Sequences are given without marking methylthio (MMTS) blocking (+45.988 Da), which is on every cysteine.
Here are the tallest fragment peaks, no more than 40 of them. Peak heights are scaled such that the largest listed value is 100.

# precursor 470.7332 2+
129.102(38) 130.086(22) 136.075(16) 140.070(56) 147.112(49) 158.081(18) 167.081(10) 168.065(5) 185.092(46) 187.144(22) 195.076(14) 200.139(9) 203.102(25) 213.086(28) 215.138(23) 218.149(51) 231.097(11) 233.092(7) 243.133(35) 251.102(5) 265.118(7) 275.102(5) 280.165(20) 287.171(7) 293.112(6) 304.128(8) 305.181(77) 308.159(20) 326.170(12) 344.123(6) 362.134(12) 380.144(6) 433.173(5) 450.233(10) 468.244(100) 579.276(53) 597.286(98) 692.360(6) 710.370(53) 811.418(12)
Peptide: ETLEYSAK
Certainty: 99%
Modified residues: none | Precursor mass error: -3.3 ppm | Bonds covered: 7 of 7 | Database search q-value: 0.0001 | Observed mass: 939.452 Da | Residues the ladder does not order: none
Peak labels:
129.102(38)(y1-18) 130.086(22)(y1-17) 136.075(16)(immonium Y) 140.070(56)(?) 147.112(49)(y1) 158.081(18)(?) 167.081(10)(?) 168.065(5)(?) 185.092(46)(?) 187.144(22)(int TL-28) 195.076(14)(?) 200.139(9)(y2-18) 203.102(25)(a2) 213.086(28)(b2-18) 215.138(23)(int TL) 218.149(51)(y2) 231.097(11)(b2) 233.092(7)(int YS-18) 243.133(35)(int LE) 251.102(5)(int YS) 265.118(7)(int EY-28) 275.102(5)(int EY-18) 280.165(20)(?) 287.171(7)(y3-18) 293.112(6)(int EY) 304.128(8)(?) 305.181(77)(y3) 308.159(20)(?) 326.170(12)(b3-18) 344.123(6)(?) 362.134(12)(int EYS-18) 380.144(6)(int EYS) 433.173(5)(?) 450.233(10)(y4-18) 468.244(100)(y4) 579.276(53)(y5-18) 597.286(98)(y5) 692.360(6)(y6-18) 710.370(53)(y6) 811.418(12)(y7)

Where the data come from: Taxonomy: Marchantia polymorpha. Peptides were generated by digestion with trypsin. Which instrument and fragmentation? Orbitrap Exploris 480 and HCD.